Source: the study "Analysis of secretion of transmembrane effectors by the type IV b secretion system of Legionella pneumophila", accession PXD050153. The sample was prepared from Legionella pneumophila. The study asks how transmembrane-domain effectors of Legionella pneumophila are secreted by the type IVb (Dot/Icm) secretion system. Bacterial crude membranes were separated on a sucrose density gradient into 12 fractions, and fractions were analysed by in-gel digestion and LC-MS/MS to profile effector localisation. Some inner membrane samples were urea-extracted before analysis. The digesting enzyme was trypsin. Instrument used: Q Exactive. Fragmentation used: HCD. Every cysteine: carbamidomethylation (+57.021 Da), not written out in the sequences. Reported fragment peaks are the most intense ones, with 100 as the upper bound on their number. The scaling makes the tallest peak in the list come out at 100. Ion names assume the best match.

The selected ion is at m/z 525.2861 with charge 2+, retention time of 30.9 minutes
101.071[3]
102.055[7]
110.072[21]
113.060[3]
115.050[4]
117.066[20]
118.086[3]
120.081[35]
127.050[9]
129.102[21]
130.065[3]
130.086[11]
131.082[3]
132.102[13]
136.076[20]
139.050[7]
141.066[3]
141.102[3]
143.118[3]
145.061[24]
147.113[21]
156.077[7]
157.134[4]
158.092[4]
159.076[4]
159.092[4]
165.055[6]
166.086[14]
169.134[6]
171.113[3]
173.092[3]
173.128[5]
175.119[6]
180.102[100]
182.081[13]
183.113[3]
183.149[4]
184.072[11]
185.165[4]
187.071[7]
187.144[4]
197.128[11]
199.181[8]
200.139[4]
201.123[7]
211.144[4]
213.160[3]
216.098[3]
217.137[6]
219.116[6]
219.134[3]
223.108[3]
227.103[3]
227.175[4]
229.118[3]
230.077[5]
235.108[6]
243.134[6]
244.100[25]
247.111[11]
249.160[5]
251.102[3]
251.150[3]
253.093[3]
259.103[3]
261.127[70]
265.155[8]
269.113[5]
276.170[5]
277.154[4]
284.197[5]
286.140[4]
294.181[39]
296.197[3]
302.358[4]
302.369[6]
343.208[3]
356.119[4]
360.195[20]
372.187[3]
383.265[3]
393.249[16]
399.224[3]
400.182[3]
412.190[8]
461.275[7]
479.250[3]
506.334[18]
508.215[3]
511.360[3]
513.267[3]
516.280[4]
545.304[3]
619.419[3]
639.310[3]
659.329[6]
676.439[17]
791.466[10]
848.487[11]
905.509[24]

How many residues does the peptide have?
The peptide has 11 residues.

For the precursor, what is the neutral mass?
Using (m/z − 1.00728) × 2, the mass is 1048.558 Da.

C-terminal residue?
Lysine, written K.

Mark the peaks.
147.113 [y1]; 294.181 [y2]; 393.249 [y3]; 506.334 [y4]; 619.419 [y5]; 676.439 [y6]; 791.466 [y7]; 848.487 [y8]; 905.509 [y9]; 145.061 [b2]; 259.103 [b4]; 129.102 [y1-H2O]; 130.086 [y1-NH3]; 276.170 [y2-H2O]; 277.154 [y2-NH3]; 127.050 [b2-H2O]; 184.072 [b3-H2O]; 356.119 [b5-H2O]; 639.310 [b8-H2O]; 117.066 [a2]; 516.280 [precursor-H2O 2+]; 230.077 [int GGD]; 284.197 [int GIL]; 286.140 [int DGI]; 383.265 [int GILV]; 399.224 [int DGIL]; 120.081 [imm. F]

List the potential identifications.
GSGGDGILVFK [high, 99%]

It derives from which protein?
Alpha-L-glutamate ligase-like protein (I8Y58_001142, A0AAN5KQ96), residues 86 to 96 (other genes whose proteins hold it: 4).